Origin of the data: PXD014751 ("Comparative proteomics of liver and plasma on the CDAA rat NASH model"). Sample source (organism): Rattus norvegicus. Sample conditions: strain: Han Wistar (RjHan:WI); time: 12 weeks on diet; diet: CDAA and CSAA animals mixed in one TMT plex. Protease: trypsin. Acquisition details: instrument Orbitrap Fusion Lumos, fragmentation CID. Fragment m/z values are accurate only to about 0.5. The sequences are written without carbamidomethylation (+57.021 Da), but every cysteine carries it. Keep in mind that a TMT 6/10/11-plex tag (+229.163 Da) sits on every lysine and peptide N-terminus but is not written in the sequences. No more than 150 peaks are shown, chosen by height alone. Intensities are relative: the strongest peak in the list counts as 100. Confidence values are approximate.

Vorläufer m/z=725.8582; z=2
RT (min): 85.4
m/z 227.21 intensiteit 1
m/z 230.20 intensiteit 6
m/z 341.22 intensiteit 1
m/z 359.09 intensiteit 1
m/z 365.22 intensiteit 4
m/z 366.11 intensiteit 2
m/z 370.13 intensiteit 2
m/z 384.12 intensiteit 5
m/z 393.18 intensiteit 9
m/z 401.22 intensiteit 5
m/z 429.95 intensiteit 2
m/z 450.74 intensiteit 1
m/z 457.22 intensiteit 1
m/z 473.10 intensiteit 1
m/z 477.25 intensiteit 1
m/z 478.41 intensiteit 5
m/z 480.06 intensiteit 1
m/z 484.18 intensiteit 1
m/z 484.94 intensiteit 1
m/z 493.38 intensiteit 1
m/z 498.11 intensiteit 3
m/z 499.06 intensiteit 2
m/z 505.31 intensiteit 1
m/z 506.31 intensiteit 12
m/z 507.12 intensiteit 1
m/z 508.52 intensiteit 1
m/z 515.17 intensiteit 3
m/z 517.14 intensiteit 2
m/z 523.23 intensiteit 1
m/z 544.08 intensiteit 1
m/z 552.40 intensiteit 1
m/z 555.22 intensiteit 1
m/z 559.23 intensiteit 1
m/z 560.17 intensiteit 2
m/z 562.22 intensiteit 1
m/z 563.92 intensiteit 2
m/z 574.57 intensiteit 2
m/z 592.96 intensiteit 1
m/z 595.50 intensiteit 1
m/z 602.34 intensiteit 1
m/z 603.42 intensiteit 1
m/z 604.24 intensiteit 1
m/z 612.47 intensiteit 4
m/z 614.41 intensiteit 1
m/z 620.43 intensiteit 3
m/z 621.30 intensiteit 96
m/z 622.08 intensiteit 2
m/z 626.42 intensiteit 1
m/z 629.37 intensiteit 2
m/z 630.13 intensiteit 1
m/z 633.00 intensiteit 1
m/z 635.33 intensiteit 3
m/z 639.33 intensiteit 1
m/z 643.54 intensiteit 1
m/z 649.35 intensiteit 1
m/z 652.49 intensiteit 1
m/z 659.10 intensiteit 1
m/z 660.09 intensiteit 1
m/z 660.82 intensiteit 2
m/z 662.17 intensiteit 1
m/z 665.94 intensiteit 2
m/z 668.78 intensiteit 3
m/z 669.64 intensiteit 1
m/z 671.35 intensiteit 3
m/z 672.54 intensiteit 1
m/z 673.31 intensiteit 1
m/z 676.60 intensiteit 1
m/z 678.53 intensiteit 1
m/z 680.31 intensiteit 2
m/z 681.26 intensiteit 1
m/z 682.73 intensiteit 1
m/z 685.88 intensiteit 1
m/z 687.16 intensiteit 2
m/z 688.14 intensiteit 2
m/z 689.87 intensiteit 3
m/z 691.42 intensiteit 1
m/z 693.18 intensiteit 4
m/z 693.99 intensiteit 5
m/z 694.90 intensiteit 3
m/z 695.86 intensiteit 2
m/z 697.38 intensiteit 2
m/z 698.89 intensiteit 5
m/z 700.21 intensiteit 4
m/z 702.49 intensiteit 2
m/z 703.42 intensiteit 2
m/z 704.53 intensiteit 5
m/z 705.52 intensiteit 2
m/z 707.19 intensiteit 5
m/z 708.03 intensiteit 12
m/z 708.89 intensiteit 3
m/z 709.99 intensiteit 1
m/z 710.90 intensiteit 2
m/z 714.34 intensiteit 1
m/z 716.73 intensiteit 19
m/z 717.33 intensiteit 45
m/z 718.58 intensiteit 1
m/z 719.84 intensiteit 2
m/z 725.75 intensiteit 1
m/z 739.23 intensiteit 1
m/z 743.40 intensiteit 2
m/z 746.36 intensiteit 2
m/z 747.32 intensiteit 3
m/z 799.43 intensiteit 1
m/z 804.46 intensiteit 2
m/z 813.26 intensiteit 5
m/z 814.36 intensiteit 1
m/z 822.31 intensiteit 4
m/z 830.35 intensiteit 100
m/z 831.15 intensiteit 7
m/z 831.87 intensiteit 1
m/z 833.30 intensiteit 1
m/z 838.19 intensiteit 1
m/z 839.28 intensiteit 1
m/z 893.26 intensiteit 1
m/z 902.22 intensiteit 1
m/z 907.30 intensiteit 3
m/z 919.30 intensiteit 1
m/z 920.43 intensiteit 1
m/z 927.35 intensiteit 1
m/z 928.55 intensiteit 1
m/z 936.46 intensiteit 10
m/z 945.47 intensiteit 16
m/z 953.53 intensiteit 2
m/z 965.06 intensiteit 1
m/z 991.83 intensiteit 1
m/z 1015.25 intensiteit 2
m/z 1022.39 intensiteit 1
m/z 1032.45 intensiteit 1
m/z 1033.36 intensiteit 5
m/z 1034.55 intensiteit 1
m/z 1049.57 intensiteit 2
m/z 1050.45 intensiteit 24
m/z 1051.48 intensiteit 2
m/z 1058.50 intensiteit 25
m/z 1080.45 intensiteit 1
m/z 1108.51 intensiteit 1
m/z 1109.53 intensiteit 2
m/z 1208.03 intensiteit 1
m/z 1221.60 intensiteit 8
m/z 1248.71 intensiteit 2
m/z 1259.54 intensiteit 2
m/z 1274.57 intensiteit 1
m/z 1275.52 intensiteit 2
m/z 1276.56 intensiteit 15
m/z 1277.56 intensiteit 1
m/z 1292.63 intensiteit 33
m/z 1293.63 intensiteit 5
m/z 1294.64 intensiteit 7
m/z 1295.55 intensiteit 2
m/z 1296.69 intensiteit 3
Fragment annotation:
y3 +PER	401.22
y4 +N	515.17
y6 +NN	743.40
y7 +S	830.35
y8 +D	945.47
y9 +I	1058.50
b1 +Y	393.18
b2 +I	506.31
b3 +D	621.30
b5 +SN	822.31
b6 +N	936.46
b7 +N	1050.45
b9 +PE	1276.56
y3-NH3	384.12
y7-NH3	813.26
b7-NH3	1033.36
b9-NH3	1259.54
a1	365.22
a2	478.41
prec-H2O++	717.33
b2 isotope	507.12
y7-NH3 isotope	814.36
y7 isotope	831.15
b7-NH3 isotope	1034.55
b7 isotope	1051.48
b9 isotope	1277.56
Leading candidate: YIDSNNNPER
Match probability: 0.99
Elemental formula: C58[13C]4H96N17[15N]O22; Explained intensity: 59%; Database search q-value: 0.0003; Source protein: Clathrin heavy chain 1 (Cltc, P11442); Organism: Rattus norvegicus; Measured neutral mass: 1449.702 Da; Residues whose order the peaks leave open: P8-E9